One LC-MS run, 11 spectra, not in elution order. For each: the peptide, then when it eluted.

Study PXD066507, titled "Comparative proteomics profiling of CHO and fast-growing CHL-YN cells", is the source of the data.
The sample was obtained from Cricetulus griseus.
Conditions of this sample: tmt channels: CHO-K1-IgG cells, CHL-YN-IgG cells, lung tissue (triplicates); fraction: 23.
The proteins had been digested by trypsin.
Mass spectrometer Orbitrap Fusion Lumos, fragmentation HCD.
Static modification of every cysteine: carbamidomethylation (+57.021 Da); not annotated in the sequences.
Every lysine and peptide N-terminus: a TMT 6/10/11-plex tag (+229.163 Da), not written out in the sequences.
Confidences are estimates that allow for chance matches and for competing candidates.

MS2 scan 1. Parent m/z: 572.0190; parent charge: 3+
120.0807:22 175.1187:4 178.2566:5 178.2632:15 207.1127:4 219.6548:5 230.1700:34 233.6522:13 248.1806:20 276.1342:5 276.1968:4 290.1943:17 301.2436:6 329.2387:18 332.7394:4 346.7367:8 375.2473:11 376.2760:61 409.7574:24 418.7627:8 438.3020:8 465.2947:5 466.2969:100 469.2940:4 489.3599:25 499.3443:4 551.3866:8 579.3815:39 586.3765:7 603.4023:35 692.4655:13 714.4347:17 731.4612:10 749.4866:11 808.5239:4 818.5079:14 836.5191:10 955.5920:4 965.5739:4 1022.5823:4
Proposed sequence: VHILGSFQNIK
Confidence: 99%
Marked peaks: 376.2760 (y1) | 489.3599 (y2) | 603.4023 (y3) | 731.4612 (y4) | 1022.5823 (y7) | 329.2387 (b1) | 466.2969 (b2) | 233.6522 (b2 2+) | 579.3815 (b3) | 290.1943 (b3 2+) | 692.4655 (b4) | 346.7367 (b4 2+) | 749.4866 (b5) | 375.2473 (b5 2+) | 836.5191 (b6) | 418.7627 (b6 2+) | 586.3765 (y3-NH3) | 714.4347 (y4-NH3) | 818.5079 (b6-H2O) | 409.7574 (b6-H2O 2+) | 301.2436 (a1) | 438.3020 (a2) | 551.3866 (a3) | 808.5239 (a6) | 276.1342 (int. FQ) | 120.0807 (F immonium) | 230.1700 (tag ion)
tR = 59.5 min

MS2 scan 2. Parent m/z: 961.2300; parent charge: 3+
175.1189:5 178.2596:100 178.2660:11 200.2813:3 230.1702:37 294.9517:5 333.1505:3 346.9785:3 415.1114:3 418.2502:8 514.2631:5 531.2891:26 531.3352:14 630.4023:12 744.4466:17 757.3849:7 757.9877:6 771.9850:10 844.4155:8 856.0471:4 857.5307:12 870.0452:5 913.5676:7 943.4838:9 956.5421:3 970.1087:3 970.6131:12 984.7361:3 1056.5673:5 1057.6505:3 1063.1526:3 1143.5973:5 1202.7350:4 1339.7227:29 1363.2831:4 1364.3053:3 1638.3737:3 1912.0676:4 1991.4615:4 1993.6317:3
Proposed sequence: STLVNLLSQKPVSIVSPEPGTTR
Confidence: 99%
Marked peaks: 175.1189 (y1) | 531.2891 (y5) | 757.3849 (y7) | 844.4155 (y8) | 943.4838 (y9) | 1056.5673 (y10) | 1143.5973 (y11) | 1339.7227 (y13) | 1912.0676 (y16) | 956.5421 (y16 2+) | 418.2502 (b2) | 531.3352 (b3) | 630.4023 (b4) | 744.4466 (b5) | 857.5307 (b6) | 970.6131 (b7) | 1057.6505 (b8) | 771.9850 (b10 2+) | 870.0452 (b12 2+) | 913.5676 (b13 2+) | 970.1087 (b14 2+) | 1063.1526 (b16 2+) | 514.2631 (y5-NH3) | 230.1702 (tag ion)
tR = 69.3 min

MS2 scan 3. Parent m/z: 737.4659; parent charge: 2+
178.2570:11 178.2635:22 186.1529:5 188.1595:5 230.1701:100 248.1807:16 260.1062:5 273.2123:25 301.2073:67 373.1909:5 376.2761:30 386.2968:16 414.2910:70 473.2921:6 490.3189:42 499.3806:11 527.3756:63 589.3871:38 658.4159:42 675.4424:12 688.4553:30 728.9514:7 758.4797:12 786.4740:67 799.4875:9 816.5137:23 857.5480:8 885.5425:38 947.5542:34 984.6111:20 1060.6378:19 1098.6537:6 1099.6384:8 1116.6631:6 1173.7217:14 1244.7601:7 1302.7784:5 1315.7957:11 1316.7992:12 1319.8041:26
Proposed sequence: ALLMQVVNK
Confidence: 99%
Marked peaks: 376.2761 (y1) | 490.3189 (y2) | 589.3871 (y3) | 688.4553 (y4) | 816.5137 (y5) | 947.5542 (y6) | 1060.6378 (y7) | 1173.7217 (y8) | 301.2073 (b1) | 414.2910 (b2) | 527.3756 (b3) | 658.4159 (b4) | 786.4740 (b5) | 885.5425 (b6) | 984.6111 (b7) | 1098.6537 (b8) | 473.2921 (y2-NH3) | 799.4875 (y5-NH3) | 273.2123 (a1) | 386.2968 (a2) | 499.3806 (a3) | 758.4797 (a5) | 857.5480 (a6) | 728.9514 (prec-NH3 2+) | 260.1062 (int. MQ) | 373.1909 (int. LMQ) | 230.1701 (tag ion)
tR = 64.7 min

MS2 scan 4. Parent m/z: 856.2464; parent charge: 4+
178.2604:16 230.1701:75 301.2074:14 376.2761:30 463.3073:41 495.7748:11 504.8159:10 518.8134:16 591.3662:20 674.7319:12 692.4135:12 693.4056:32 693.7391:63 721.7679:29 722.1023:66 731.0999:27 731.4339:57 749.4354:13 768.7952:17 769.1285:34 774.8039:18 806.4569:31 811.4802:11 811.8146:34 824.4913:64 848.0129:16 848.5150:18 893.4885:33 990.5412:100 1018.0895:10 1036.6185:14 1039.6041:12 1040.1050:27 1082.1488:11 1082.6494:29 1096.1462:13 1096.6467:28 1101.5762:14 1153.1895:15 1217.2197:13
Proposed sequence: AYGASKPFGKPAGTGLLQPSGGTQSK
Confidence: 99%
Marked peaks: 376.2761 (y1) | 463.3073 (y2) | 591.3662 (y3) | 692.4135 (y4) | 749.4354 (y5) | 806.4569 (y6) | 893.4885 (y7) | 990.5412 (y8) | 495.7748 (y8 2+) | 301.2074 (b1) | 1036.6185 (b6) | 518.8134 (b6 2+) | 848.0129 (b10 2+) | 1039.6041 (b15 2+) | 693.4056 (b15 3+) | 1096.1462 (b16 2+) | 731.0999 (b16 3+) | 768.7952 (b17 3+) | 811.4802 (b18 3+) | 1101.5762 (y9-NH3) | 230.1701 (tag ion) | 693.7391 (b15 3+ 13C) | 731.4339 (b16 3+ 13C) | 769.1285 (b17 3+ 13C) | 848.5150 (b10 2+ 13C) | 1040.1050 (b15 2+ 13C) | 1096.6467 (b16 2+ 13C)
tR = 53.1 min

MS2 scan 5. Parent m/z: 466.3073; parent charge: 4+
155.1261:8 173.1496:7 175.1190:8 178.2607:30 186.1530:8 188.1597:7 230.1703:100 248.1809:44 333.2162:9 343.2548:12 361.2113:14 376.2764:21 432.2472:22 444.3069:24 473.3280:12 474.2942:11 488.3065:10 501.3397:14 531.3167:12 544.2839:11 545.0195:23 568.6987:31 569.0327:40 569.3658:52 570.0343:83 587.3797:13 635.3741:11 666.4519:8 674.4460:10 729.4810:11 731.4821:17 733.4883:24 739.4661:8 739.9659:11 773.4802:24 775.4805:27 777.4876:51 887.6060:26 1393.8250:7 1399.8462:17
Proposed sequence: MAVSKPGKK
Confidence: 99%
Marked peaks: 376.2764 (y1) | 887.6060 (y4) | 444.3069 (y4 2+) | 666.4519 (y6 2+) | 501.3397 (y8 3+) | 361.2113 (b1) | 432.2472 (b2) | 531.3167 (b3) | 488.3065 (b5 2+) | 333.2162 (a1) | 230.1703 (tag ion)
tR = 36.1 min

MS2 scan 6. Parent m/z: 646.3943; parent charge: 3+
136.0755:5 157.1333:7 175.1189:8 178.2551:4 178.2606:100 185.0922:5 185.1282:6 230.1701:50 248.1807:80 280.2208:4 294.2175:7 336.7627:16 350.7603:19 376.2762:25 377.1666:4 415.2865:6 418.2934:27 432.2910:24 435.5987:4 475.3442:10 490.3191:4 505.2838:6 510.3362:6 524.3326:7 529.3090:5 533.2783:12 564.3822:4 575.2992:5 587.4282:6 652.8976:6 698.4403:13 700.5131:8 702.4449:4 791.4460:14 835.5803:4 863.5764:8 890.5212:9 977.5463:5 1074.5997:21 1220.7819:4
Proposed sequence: KLYPSVGKPSSS
Confidence: 99%
Marked peaks: 377.1666 (y4) | 791.4460 (y6) | 890.5212 (y7) | 977.5463 (y8) | 1074.5997 (y9) | 587.4282 (b1) | 294.2175 (b1 2+) | 700.5131 (b2) | 350.7603 (b2 2+) | 863.5764 (b3) | 432.2910 (b3 2+) | 524.3326 (b5 2+) | 835.5803 (a3) | 698.4403 (int. PSVGK) | 136.0755 (Y immonium) | 230.1701 (tag ion)
tR = 46.2 min

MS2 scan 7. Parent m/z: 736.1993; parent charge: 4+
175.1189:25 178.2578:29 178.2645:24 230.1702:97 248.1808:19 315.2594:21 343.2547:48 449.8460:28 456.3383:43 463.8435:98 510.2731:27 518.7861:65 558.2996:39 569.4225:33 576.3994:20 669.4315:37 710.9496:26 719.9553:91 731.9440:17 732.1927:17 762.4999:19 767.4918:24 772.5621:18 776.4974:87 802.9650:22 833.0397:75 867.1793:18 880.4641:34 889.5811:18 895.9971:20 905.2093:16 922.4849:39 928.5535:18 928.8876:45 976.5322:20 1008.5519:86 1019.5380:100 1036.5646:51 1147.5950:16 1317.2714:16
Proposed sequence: LLLKPQGETILLQPPAGRPQTGR
Confidence: 99%
Marked peaks: 175.1189 (y1) | 558.2996 (y5) | 1036.5646 (y10) | 518.7861 (y10 2+) | 802.9650 (y15 2+) | 895.9971 (y17 2+) | 1008.5519 (y19 2+) | 867.1793 (y22 3+) | 343.2547 (b1) | 456.3383 (b2) | 569.4225 (b3) | 463.8435 (b4 2+) | 576.3994 (b6 2+) | 669.4315 (b8 2+) | 719.9553 (b9 2+) | 776.4974 (b10 2+) | 833.0397 (b11 2+) | 889.5811 (b12 2+) | 922.4849 (y9-NH3) | 1019.5380 (y10-NH3) | 510.2731 (y10-NH3 2+) | 1147.5950 (y11-NH3) | 710.9496 (b9-H2O 2+) | 767.4918 (b10-H2O 2+) | 315.2594 (a1) | 731.9440 (prec-NH3 4+) | 230.1702 (tag ion) | 732.1927 (prec-NH3 4+ 13C)
tR = 61.3 min

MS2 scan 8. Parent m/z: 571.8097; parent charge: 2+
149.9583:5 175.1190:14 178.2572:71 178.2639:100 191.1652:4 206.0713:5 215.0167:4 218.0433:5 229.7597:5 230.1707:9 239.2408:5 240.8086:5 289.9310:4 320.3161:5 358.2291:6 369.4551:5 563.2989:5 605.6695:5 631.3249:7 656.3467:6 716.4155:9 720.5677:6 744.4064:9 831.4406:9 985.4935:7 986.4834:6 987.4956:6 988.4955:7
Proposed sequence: QESGISHR
Confidence: 99%
Marked peaks: 175.1190 (y1) | 656.3467 (y6) | 358.2291 (b1) | 631.3249 (b4) | 744.4064 (b5) | 831.4406 (b6) | 716.4155 (a5) | 563.2989 (prec-NH3 2+) | 230.1707 (tag ion)
tR = 14.0 min

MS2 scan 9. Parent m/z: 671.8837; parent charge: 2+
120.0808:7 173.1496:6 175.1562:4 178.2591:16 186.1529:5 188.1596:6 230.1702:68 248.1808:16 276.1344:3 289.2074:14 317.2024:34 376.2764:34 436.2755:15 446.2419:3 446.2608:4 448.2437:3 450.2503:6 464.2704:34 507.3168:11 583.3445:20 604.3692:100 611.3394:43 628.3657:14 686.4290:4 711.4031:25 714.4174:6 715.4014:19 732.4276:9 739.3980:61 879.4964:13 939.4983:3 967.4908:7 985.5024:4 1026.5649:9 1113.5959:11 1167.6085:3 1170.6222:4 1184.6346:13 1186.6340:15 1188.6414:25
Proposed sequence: SFFQPMK
Confidence: 99%
Marked peaks: 376.2764 (y1) | 507.3168 (y2) | 604.3692 (y3) | 732.4276 (y4) | 879.4964 (y5) | 1026.5649 (y6) | 317.2024 (b1) | 464.2704 (b2) | 611.3394 (b3) | 739.3980 (b4) | 967.4908 (b6) | 714.4174 (y4-H2O) | 715.4014 (y4-NH3) | 446.2608 (b2-H2O) | 289.2074 (a1) | 436.2755 (a2) | 583.3445 (a3) | 711.4031 (a4) | 939.4983 (a6) | 276.1344 (int. FQ) | 120.0808 (F immonium) | 230.1702 (tag ion)
tR = 61.5 min

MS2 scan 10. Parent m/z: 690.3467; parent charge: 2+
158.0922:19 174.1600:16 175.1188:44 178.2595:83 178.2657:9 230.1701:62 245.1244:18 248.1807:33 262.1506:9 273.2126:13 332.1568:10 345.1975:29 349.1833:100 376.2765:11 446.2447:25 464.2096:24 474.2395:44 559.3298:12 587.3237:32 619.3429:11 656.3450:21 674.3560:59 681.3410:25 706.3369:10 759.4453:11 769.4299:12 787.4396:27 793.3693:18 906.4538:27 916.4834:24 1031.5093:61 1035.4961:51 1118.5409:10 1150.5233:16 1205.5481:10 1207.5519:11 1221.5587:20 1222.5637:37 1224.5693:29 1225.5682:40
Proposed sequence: DELSLEDSSR
Confidence: 99%
Marked peaks: 175.1188 (y1) | 262.1506 (y2) | 349.1833 (y3) | 464.2096 (y4) | 706.3369 (y6) | 793.3693 (y7) | 906.4538 (y8) | 1035.4961 (y9) | 345.1975 (b1) | 474.2395 (b2) | 587.3237 (b3) | 674.3560 (b4) | 787.4396 (b5) | 916.4834 (b6) | 1031.5093 (b7) | 1118.5409 (b8) | 158.0922 (y1-NH3) | 245.1244 (y2-NH3) | 332.1568 (y3-NH3) | 656.3450 (b4-H2O) | 769.4299 (b5-H2O) | 446.2447 (a2) | 559.3298 (a3) | 759.4453 (a5) | 681.3410 (prec-H2O 2+) | 230.1701 (tag ion)
tR = 43.3 min

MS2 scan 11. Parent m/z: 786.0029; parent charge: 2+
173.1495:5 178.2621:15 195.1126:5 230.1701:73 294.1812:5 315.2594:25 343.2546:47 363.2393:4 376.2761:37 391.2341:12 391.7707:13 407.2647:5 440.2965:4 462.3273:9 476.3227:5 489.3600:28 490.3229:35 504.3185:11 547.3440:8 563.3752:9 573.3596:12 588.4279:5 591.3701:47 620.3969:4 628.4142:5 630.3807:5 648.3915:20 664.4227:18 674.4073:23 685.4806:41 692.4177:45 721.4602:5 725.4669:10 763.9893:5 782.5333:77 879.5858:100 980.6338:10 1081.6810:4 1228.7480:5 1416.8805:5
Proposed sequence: LFTTPPPVIK
Confidence: 99%
Marked peaks: 376.2761 (y1) | 489.3600 (y2) | 588.4279 (y3) | 685.4806 (y4) | 782.5333 (y5) | 391.7707 (y5 2+) | 879.5858 (y6) | 440.2965 (y6 2+) | 980.6338 (y7) | 1081.6810 (y8) | 1228.7480 (y9) | 343.2546 (b1) | 490.3229 (b2) | 591.3701 (b3) | 692.4177 (b4) | 573.3596 (b3-H2O) | 674.4073 (b4-H2O) | 315.2594 (a1) | 462.3273 (a2) | 563.3752 (a3) | 664.4227 (a4) | 195.1126 (int. PP) | 294.1812 (int. PPV) | 391.2341 (int. PPPV) | 407.2647 (int. PPVI) | 504.3185 (int. PPPVI) | 230.1701 (tag ion)
tR = 65.3 min